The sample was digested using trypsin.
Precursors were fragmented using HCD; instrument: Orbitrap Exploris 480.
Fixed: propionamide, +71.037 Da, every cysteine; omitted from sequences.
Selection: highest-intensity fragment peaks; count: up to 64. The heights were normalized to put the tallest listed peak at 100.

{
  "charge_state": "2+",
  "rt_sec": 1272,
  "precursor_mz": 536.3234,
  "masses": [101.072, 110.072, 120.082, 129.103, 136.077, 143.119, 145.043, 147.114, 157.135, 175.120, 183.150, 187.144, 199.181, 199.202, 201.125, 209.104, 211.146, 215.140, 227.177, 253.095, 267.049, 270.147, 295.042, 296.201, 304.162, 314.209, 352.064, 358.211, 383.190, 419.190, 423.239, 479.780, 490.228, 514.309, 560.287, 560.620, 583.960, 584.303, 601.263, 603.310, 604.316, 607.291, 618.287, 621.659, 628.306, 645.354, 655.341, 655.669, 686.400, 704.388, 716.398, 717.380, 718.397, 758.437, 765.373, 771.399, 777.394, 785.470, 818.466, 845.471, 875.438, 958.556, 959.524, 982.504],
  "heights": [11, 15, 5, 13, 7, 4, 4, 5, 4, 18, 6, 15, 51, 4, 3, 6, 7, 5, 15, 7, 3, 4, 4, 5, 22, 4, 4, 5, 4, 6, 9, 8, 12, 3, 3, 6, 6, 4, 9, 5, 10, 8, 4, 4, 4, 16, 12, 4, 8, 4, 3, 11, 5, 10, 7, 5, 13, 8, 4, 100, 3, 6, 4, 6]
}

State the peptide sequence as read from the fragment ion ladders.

Precursor at m/z 536.3234 and 2+, hence neutral mass 1070.632 Da.

For the y series, read from the C-terminus and start from water plus a proton (19.018):
y1 147.114: +128.096 = K
y? 358.211: +211.097 = possibly N + P (order not shown)
y? 514.309: +156.098 = R
y? 645.354: +131.045 = M
y? 758.437: +113.083 = L/I
y? 845.471: +87.034 = S
y? 958.556: +113.085 = L/I
Gap between the last y ion and the whole peptide (MH+): 113.08 = L/I

Reading the b ions from the N-terminus, with a proton (1.007) as the start:
b2 227.177: +226.170 = possibly L/I + L/I
b3 314.209: +87.032 = S

From these steps alone: LLSLMR[211.097 Da]K. L stands for leucine or isoleucine, which have the same mass.

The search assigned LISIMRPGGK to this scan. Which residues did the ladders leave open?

211.097 = PGG (calculated 211.096)
Its calculated mass is 1070.627 Da, and the precursor gives 1070.632.

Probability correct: 0.99
Fragment ions:
- y1, 147.114
- y4, 358.211
- y5, 514.309
- y6, 645.354
- y7, 758.437
- y8, 845.471
- y8++, 423.239
- y9, 958.556
- y9++, 479.780
- b2, 227.177
- b3, 314.209
- y1-H2O, 129.103
- b3-H2O, 296.201
- a2, 199.181
- int IS, 201.125